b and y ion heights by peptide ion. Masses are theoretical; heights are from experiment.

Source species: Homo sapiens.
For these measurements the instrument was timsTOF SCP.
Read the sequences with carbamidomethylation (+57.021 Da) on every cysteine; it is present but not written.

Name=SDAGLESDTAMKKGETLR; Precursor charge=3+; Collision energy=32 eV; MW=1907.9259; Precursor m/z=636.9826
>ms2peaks
mz=203.066; y=31; id=b2,
mz=274.103; y=100; id=b3,
mz=288.161; y=45; id=y5 2+,
mz=288.203; y=8; id=y2,
mz=331.125; y=71; id=b4,
mz=389.251; y=13; id=y3,
mz=416.256; y=42; id=y7 2+,
mz=444.209; y=41; id=b5,
mz=481.776; y=39; id=y8 2+,
mz=518.293; y=53; id=y4,
mz=567.819; y=7; id=y10 2+,
mz=573.251; y=58; id=b6,
mz=575.315; y=25; id=y5,
mz=625.332; y=39; id=y11 2+,
mz=668.848; y=84; id=y12 2+,
mz=696.327; y=45; id=b14 2+,
mz=703.410; y=69; id=y6,
mz=733.369; y=98; id=y13 2+,
mz=789.911; y=28; id=y14 2+,
mz=818.422; y=62; id=y15 2+,
mz=831.505; y=24; id=y7,
mz=853.941; y=46; id=y16 2+,
mz=867.914; y=43; id=b17 2+,
mz=911.454; y=17; id=y17 2+,
mz=962.545; y=34; id=y8,
mz=1033.582; y=21; id=y9

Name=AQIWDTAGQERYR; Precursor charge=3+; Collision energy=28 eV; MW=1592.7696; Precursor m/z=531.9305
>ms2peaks
mz=200.103; y=21; id=b2,
mz=313.187; y=70; id=b3,
mz=338.182; y=21; id=y2,
mz=404.707; y=36; id=y6 2+,
mz=440.225; y=29; id=y7 2+,
mz=490.749; y=95; id=y8 2+,
mz=494.283; y=28; id=y3,
mz=548.263; y=45; id=y9 2+,
mz=623.326; y=21; id=y4,
mz=641.302; y=100; id=y10 2+,
mz=697.844; y=52; id=y11 2+,
mz=808.406; y=32; id=y6

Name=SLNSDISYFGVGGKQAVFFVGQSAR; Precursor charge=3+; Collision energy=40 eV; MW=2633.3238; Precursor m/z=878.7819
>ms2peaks
mz=246.156; y=37; id=y2,
mz=315.166; y=100; id=b3,
mz=333.188; y=28; id=y3,
mz=382.706; y=89; id=y7 2+,
mz=402.198; y=21; id=b4,
mz=461.247; y=33; id=y4,
mz=517.225; y=60; id=b5,
mz=518.268; y=76; id=y5,
mz=617.337; y=34; id=y6,
mz=630.309; y=33; id=b6,
mz=697.881; y=40; id=y13 2+,
mz=713.354; y=25; id=b14 2+,
mz=717.341; y=15; id=b7,
mz=726.391; y=56; id=y14 2+,
mz=764.405; y=66; id=y7,
mz=775.926; y=15; id=y15 2+,
mz=804.436; y=9; id=y16 2+,
mz=812.902; y=28; id=b16 2+,
mz=877.970; y=44; id=y17 2+,
mz=880.405; y=16; id=b8,
mz=911.473; y=41; id=y8,
mz=959.502; y=52; id=y18 2+,
mz=1003.018; y=57; id=y19 2+,
mz=1010.542; y=50; id=y9,
mz=1059.560; y=21; id=y20 2+,
mz=1117.074; y=26; id=y21 2+,
mz=1160.590; y=32; id=y22 2+

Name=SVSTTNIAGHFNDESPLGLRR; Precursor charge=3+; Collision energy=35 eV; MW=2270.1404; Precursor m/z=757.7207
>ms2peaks
mz=274.140; y=7; id=b3,
mz=399.751; y=46; id=y7 2+,
mz=464.272; y=54; id=y8 2+,
mz=501.326; y=25; id=y4,
mz=590.278; y=16; id=b6,
mz=652.341; y=37; id=y11 2+,
mz=711.462; y=16; id=y6,
mz=720.871; y=74; id=y12 2+,
mz=749.381; y=48; id=y13 2+,
mz=784.900; y=100; id=y14 2+,
mz=798.494; y=17; id=y7,
mz=829.376; y=30; id=b16 2+,
mz=841.442; y=39; id=y15 2+,
mz=898.464; y=46; id=y16 2+,
mz=927.537; y=22; id=y8,
mz=948.987; y=55; id=y17 2+,
mz=968.480; y=8; id=b10,
mz=999.511; y=43; id=y18 2+,
mz=1043.027; y=60; id=y19 2+

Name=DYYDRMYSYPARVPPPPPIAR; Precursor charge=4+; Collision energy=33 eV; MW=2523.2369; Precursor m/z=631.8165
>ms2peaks
mz=246.156; y=37; id=y2,
mz=279.098; y=23; id=b2,
mz=325.703; y=41; id=y6 2+,
mz=357.148; y=32; id=b5 2+,
mz=359.240; y=5; id=y3,
mz=422.756; y=31; id=y8 2+,
mz=442.161; y=29; id=b3,
mz=456.293; y=68; id=y4,
mz=504.200; y=7; id=b7 2+,
mz=550.340; y=18; id=y10 2+,
mz=553.346; y=100; id=y5,
mz=557.188; y=20; id=b4,
mz=585.859; y=42; id=y11 2+,
mz=629.248; y=22; id=b9 2+,
mz=634.385; y=92; id=y12 2+,
mz=650.398; y=33; id=y6,
mz=713.289; y=42; id=b5,
mz=713.293; y=23; id=b11 2+,
mz=715.917; y=34; id=y13 2+,
mz=747.451; y=27; id=y7,
mz=759.433; y=22; id=y14 2+,
mz=791.343; y=47; id=b12 2+,
mz=840.877; y=60; id=b13 2+,
mz=844.329; y=37; id=b6,
mz=844.504; y=24; id=y8,
mz=889.404; y=26; id=b14 2+,
mz=906.485; y=14; id=y16 2+,
mz=943.572; y=18; id=y9,
mz=1007.393; y=25; id=b7,
mz=1094.425; y=33; id=b8

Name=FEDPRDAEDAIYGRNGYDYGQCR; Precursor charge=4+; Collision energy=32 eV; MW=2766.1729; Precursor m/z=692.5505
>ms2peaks
mz=277.118; y=26; id=b2,
mz=335.150; y=12; id=y2,
mz=342.150; y=34; id=y5 2+,
mz=392.145; y=50; id=b3,
mz=416.185; y=20; id=b7 2+,
mz=463.208; y=20; id=y3,
mz=480.707; y=37; id=b8 2+,
mz=520.230; y=45; id=y4,
mz=538.220; y=25; id=b9 2+,
mz=573.739; y=44; id=b10 2+,
mz=644.778; y=24; id=y10 2+,
mz=645.299; y=28; id=b5,
mz=673.289; y=68; id=y11 2+,
mz=683.293; y=34; id=y5,
mz=754.820; y=100; id=y12 2+,
mz=798.320; y=35; id=y6,
mz=811.362; y=48; id=y13 2+,
mz=831.363; y=37; id=b7,
mz=846.881; y=19; id=y14 2+,
mz=875.395; y=24; id=b15 2+,
mz=904.394; y=21; id=y15 2+,
mz=960.406; y=9; id=b8,
mz=1004.434; y=22; id=y17 2+,
mz=1018.405; y=14; id=y8,
mz=1075.433; y=12; id=b9,
mz=1132.448; y=12; id=y9,
mz=1146.470; y=23; id=b10